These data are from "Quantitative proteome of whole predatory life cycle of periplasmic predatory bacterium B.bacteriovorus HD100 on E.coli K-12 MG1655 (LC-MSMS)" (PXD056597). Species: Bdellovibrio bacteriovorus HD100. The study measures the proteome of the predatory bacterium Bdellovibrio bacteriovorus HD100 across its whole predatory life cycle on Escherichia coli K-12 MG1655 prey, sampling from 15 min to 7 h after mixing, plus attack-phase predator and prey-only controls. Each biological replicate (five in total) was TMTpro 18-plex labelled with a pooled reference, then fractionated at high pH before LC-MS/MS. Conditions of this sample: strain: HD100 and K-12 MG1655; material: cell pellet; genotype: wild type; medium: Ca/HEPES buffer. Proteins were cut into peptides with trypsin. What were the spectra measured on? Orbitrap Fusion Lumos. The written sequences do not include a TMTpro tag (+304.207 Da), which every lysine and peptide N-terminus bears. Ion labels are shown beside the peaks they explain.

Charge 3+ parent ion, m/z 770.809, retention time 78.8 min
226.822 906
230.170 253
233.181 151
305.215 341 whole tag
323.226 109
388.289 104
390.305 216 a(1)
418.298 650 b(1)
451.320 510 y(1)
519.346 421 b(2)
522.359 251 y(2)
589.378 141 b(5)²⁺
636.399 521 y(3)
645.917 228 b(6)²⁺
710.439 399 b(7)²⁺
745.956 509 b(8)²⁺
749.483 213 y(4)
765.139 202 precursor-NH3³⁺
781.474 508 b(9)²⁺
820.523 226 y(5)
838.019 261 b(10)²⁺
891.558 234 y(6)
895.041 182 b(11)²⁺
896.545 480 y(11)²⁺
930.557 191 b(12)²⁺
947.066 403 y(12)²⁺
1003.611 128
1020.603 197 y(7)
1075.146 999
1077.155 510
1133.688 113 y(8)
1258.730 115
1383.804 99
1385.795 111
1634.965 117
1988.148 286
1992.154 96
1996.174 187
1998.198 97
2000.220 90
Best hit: ITPEKLEAAINAK [near certain, 99%]
Modifications: only the fixed ones; Calculated mass: 2309.4140 Da; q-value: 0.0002; Source protein: Aspartate aminotransferase (aspC, Q6MQ59); Species: Bdellovibrio bacteriovorus; Precursor neutral mass: 2309.405 Da